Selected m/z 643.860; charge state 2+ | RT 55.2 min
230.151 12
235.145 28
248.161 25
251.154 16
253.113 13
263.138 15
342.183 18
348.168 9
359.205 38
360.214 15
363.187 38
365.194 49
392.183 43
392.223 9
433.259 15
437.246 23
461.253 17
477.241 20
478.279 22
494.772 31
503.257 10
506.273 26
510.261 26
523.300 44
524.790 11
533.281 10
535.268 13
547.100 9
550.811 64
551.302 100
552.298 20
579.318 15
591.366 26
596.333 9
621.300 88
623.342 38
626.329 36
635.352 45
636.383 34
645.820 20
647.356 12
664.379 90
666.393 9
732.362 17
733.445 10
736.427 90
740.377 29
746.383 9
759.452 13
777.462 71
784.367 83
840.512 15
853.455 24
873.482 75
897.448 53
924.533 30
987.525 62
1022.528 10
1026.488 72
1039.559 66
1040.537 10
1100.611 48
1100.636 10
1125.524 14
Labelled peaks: 248.16 y2, 363.19 y3, 510.26 y4, 623.34 y5, 736.43 y6, 873.48 y7, 437.25 y7²⁺, 987.53 y8, 1100.61 y9, 550.81 y9²⁺, 664.38 b6, 777.46 b7, 924.53 b8, 1039.56 b9, 230.15 y2-H2O, 533.28 b5-H2O, 647.36 b6-NH3, 759.45 b7-H2O, 1022.53 b9-NH3, 636.38 a6, 635.35 precursor-NH3²⁺, 365.19 internal LNH, 478.28 internal LNHL
Call: SVLNHLLFDTK
Conf.: near certain, 99%
Modified residues: none
Theoretical neutral mass: 1285.7030 Da
Explained intensity: 47%
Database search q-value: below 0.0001
Probably co-isolated: YVELYFDSPR [z=2] - 263.14 b2, 359.21 y3, 392.18 b3, 621.30 y5, 784.37 y6, 897.45 y7, 1026.49 y8

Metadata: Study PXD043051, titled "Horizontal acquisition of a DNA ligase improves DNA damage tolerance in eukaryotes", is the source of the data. This one is from Adineta vaga. Sample conditions: material: whole animal soluble protein extract. Digestion enzyme: trypsin. Spectra from timsTOF Pro.